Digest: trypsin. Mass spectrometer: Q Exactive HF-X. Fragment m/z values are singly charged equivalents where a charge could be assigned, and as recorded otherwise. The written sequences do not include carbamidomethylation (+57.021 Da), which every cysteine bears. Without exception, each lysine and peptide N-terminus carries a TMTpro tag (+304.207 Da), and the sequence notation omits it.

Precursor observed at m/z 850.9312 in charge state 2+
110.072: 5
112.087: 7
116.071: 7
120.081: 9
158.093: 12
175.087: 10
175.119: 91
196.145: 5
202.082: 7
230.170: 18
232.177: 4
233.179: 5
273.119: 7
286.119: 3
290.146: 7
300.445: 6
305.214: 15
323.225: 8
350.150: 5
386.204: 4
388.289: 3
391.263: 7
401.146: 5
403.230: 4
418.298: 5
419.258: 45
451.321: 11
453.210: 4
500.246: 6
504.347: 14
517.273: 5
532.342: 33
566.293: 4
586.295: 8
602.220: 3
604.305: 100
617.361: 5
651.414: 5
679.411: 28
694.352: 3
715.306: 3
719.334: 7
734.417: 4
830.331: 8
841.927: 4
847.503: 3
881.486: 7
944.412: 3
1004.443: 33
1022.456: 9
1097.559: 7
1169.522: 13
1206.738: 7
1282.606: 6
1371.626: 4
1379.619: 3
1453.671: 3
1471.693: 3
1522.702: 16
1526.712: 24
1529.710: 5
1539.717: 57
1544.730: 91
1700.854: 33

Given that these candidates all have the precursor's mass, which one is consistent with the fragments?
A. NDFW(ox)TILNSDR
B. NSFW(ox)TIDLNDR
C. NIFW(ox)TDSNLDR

C, NIFW(ox)TDSNLDR. The matched b and y ions number 6 for A, 5 for B and 14 for C.

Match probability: 90%
Marked peaks: y1 at 175.12, y2 at 290.15, y3 at 403.23, y4 at 517.27, y5 at 604.31, y6 at 719.33, y8 at 1022.46, y9 at 1169.52, y10 at 1282.61, b1 at 419.26, b2 at 532.34, b3 at 679.41, b4 at 881.49, b6 at 1097.56, y1-17 at 158.09, y2-17 at 273.12, y3-17 at 386.20, y4-17 at 500.25, y5-18 at 586.30, y8-18 at 1004.44, a1 at 391.26, a2 at 504.35, a3 at 651.41, p-18(2+) at 841.93, p at 1700.85, int. SN at 202.08, int. FW(ox) at 350.15, imm. R-17 at 112.09, imm. F at 120.08, whole tag at 305.21